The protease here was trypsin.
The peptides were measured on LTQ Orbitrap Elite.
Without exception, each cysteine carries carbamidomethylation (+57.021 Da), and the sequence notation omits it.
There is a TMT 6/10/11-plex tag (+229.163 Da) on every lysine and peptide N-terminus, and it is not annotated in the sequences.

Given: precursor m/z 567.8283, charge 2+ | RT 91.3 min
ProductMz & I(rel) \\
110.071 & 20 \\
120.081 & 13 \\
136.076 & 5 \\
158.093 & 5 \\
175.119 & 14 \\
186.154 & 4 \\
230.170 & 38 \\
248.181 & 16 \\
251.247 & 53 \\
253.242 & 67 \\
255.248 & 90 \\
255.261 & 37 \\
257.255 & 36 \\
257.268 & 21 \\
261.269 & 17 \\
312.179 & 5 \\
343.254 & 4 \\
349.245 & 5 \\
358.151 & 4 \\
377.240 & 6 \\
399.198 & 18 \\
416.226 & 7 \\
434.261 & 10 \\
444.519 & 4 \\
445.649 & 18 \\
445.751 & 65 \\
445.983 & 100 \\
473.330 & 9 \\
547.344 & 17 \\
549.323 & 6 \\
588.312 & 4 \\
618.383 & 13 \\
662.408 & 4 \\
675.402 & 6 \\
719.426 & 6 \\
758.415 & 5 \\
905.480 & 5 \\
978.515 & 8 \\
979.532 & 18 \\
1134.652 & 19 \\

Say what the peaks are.
120.081 immonium F
158.093 y1-NH3
175.119 y1
230.170 whole tag
349.245 a1
377.240 b1
399.198 y4-NH3
416.226 y4
434.261 b2
547.344 b3
588.312 y6
618.383 b4
719.426 b5
758.415 y8
1134.652 prec

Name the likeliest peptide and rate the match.
FGLATPGSR [very strong, 99%]